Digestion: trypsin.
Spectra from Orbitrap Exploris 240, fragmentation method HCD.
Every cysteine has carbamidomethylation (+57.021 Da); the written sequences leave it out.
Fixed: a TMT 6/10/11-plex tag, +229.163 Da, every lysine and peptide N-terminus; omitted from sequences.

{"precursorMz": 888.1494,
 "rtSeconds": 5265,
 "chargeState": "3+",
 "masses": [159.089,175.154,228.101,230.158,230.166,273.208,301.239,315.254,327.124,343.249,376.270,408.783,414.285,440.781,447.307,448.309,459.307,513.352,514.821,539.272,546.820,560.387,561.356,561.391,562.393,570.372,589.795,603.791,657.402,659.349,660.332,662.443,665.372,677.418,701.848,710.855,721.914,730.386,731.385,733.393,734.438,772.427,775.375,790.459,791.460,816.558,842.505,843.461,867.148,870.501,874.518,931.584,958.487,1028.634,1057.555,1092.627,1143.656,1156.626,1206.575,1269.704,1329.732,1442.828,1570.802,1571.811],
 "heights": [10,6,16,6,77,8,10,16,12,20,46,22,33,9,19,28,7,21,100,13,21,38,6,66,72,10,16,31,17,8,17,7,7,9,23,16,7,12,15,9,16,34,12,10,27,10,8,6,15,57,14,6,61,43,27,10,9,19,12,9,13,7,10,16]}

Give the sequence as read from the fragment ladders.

Precursor m/z 888.1494 at 3+ works out to 2661.426 Da neutral mass.

The b series goes from the N-terminus, and its starting value is a proton (1.007):
b1 343.249: +342.242 = L/I with the terminal +229.16
b2 414.285: +71.036 = A
b3 513.352: +99.067 = V
b4 570.372: +57.020 = G
b5 657.402: +87.030 = S
b6 772.427: +115.025 = D
b7 843.461: +71.034 = A
b8 958.487: +115.026 = D
b9 1057.555: +99.068 = V
b10 1156.626: +99.071 = V
b11 1269.704: +113.078 = L/I
b13 1570.802: +301.098 = possibly D + W
Taking water and the last b ion from MH+ leaves 1073.62 = unidentified residues

These singly charged ions give only part of the sequence: LAVGSDADVVL<301.098><1073.62>. L stands for leucine or isoleucine, which have the same mass.

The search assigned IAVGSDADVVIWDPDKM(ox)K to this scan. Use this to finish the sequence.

301.098 = WD (calculated 301.106)
1073.62 = PDK(tmt)M(ox)K(tmt) (calculated 1073.631)
The whole peptide comes to 2661.466 Da, against 2661.426 measured.

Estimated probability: 0.99
Explained peaks: 376.270 [y1+], 440.781 [y3++], 1092.627 [y5+], 546.820 [y5++], 343.249 [b1+], 414.285 [b2+], 513.352 [b3+], 570.372 [b4+], 657.402 [b5+], 772.427 [b6+], 843.461 [b7+], 958.487 [b8+], 1057.555 [b9+], 1156.626 [b10+], 1269.704 [b11+], 1570.802 [b13+], 459.307 [y2-CH4SO+], 816.558 [y3-CH4SO+], 408.783 [y3-CH4SO++], 931.584 [y4-CH4SO+], 1028.634 [y5-CH4SO+], 514.821 [y5-CH4SO++], 1143.656 [y6-CH4SO+], 1329.732 [y7-CH4SO+], 315.254 [a1+], 159.089 [imm(W)], 230.166 [tag ion], 1571.811 [b13+ iso1]